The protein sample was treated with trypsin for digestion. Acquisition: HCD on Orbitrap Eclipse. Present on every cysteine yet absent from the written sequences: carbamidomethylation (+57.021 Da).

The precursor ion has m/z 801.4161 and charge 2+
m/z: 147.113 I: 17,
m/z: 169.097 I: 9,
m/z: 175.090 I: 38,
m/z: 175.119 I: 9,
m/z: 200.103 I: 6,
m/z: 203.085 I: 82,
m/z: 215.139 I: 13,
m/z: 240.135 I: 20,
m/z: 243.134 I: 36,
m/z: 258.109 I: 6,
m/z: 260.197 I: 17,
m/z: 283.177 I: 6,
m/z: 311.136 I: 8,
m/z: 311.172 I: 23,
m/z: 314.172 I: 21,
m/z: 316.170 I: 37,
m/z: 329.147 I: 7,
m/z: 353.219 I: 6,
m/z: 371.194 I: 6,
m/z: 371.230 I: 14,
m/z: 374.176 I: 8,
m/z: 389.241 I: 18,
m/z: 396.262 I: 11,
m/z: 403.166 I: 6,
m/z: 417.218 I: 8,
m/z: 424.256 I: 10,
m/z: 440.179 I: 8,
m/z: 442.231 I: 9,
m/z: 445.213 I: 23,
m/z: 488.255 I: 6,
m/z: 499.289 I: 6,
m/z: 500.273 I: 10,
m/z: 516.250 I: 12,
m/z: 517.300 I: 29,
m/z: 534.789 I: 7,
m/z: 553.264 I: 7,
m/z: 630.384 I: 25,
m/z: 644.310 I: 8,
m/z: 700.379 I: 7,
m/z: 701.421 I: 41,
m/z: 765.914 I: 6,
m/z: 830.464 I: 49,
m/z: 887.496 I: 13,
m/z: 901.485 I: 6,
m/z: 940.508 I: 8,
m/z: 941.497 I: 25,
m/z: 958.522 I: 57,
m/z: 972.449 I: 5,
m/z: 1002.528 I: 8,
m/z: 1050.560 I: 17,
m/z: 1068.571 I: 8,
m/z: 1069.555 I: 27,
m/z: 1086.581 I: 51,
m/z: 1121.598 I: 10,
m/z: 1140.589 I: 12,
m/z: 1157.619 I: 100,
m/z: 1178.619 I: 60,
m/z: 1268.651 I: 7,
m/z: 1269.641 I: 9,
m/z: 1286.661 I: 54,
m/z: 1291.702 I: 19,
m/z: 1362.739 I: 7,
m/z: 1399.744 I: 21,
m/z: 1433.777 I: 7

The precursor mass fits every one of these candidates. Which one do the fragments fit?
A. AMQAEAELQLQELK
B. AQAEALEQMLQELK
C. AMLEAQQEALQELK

C; AMLEAQQEALQELK. How many b and y ions does each candidate match? 9 for A, 7 for B and 19 for C.

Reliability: confident
What each peak is: 147.113 (y1), 175.090 (a2), 200.103 (internal AQ), 203.085 (b2), 215.139 (internal LE-CO), 243.134 (internal LE), 258.109 (internal QE), 260.197 (y2), 311.136 (internal EAQ-H2O), 314.172 (internal LEA), 316.170 (b3), 329.147 (internal EAQ), 371.194 (internal LQE), 371.230 (y3-H2O), 374.176 (internal MLE), 389.241 (y3), 417.218 (a4), 442.231 (internal LEAQ), 445.213 (b4), 488.255 (a5), 499.289 (y4-H2O), 500.273 (y4-NH3), 516.250 (b5), 517.300 (y4), 534.789 (y9-H2O(2+)), 630.384 (y5), 644.310 (b6), 700.379 (y12(2+)), 701.421 (y6), 830.464 (y7), 940.508 (y8-H2O), 941.497 (y8-NH3), 958.522 (y8), 972.449 (b9), 1068.571 (y9-H2O), 1069.555 (y9-NH3), 1086.581 (y9), 1140.589 (y10-NH3), 1157.619 (y10), 1268.651 (y11-H2O), 1269.641 (y11-NH3), 1286.661 (y11), 1399.744 (y12)